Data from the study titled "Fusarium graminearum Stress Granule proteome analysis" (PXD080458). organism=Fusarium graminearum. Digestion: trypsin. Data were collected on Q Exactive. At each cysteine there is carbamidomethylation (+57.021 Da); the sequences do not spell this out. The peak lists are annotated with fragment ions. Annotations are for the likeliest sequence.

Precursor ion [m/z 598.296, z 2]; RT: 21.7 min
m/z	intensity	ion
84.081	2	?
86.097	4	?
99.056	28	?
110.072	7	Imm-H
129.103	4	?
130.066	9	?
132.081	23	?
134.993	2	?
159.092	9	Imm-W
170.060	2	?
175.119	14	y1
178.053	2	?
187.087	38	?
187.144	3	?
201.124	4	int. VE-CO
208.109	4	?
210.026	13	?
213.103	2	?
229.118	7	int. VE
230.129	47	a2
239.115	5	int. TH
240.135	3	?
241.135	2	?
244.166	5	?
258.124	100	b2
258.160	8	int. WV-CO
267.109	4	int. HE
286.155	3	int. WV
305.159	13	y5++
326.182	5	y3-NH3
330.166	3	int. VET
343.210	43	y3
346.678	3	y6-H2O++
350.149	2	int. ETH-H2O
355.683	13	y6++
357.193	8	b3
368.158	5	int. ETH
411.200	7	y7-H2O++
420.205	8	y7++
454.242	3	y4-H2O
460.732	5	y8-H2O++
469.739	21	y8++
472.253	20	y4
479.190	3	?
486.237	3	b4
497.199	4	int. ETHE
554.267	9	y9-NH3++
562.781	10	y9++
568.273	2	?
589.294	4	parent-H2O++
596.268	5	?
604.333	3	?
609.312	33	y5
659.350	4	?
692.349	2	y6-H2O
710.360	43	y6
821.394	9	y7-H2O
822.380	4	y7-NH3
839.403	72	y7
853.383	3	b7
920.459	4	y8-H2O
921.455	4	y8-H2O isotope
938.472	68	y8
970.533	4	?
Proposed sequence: AWVETHEPAR
Certainty: 0.99
Modified residues: none | Elemental formula: C53H78N16O16 | Intensity explained: 79% | Source protein: HMG box domain-containing protein (FUG_LOCUS257677, A0A4E9DUW8) | Protein positions: 265-274 | Order not shown by the fragments: P8-A9